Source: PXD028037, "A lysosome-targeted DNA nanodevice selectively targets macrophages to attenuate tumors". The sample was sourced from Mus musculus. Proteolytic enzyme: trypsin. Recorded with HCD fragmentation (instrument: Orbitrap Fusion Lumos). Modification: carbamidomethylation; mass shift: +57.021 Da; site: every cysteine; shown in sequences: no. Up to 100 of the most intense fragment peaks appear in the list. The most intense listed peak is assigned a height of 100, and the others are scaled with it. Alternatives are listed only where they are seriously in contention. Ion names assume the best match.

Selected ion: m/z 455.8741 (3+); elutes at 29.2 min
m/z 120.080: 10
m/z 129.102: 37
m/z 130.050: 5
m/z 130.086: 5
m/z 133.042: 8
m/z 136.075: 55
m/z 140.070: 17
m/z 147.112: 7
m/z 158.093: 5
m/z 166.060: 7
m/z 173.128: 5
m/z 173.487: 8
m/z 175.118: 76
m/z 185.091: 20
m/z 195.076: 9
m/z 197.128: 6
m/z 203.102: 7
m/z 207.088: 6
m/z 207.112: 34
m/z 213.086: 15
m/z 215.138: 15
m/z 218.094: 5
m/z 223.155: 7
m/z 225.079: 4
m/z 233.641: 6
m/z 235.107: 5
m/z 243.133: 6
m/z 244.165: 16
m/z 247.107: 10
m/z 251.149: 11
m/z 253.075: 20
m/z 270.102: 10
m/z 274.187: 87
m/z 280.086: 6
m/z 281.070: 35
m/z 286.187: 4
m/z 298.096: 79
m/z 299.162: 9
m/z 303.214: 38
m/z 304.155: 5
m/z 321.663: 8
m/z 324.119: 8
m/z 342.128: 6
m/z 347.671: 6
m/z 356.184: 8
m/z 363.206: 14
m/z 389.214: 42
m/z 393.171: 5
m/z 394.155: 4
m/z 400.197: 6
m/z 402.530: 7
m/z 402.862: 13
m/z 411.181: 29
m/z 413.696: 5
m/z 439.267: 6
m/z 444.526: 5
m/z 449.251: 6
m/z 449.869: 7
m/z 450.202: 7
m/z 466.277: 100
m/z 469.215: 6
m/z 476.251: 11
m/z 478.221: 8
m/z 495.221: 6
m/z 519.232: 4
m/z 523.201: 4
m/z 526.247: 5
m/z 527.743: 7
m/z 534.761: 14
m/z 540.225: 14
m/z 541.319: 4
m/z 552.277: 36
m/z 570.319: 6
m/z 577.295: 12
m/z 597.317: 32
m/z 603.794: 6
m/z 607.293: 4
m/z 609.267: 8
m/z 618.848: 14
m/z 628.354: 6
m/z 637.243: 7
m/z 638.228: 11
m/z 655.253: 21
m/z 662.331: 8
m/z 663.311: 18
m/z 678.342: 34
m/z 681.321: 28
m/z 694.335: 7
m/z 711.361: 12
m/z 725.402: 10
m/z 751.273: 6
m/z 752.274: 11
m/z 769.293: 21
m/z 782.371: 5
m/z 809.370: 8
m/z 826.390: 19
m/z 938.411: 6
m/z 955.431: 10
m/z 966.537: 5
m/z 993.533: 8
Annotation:
y1 +R 175.118
y2 +K 303.214
y3 +Y 466.277
y3(2+) 233.641
y4 +M 597.317
y4(2+) 299.162
y5 +N 711.361
y5(2+) 356.184
y6 +D 826.390
y6(2+) 413.696
y7 +E 955.431
y7(2+) 478.221
y8(2+) +L 534.761
y9(3+) +H 402.530
b2 +CH 298.096
b3 +L 411.181
b4 +E 540.225
b5 +D 655.253
b6 +N 769.293
y1-NH3 158.093
y2-NH3 286.187
y3-NH3 449.251
y5-NH3 694.335
y5-NH3(2+) 347.671
y7-NH3 938.411
y7-H2O(2+) 469.215
y8-NH3(2+) 526.247
b2-H2O 280.086
b3-H2O 393.171
b5-H2O 637.243
b6-NH3 752.274
b8-H2O(2+) 523.201
a1 133.042
a2 270.102
p-H2O(3+) 449.869
p-NH3(3+) 450.202
int(LE-CO) 215.138
int(HL-CO) 223.155
int(LE) 243.133
int(HL) 251.149
int(HLED) 495.221
immonium Y 136.075
Possible peptides:
1. CHLEDNMYKR (99%)
Formula: C56H88N18O18S2
Precursor mass error: +2.9 ppm
Matched intensity: 49%
Protein match: Integrin beta-2 (Itgb2, P11835)
Order taken from the database: none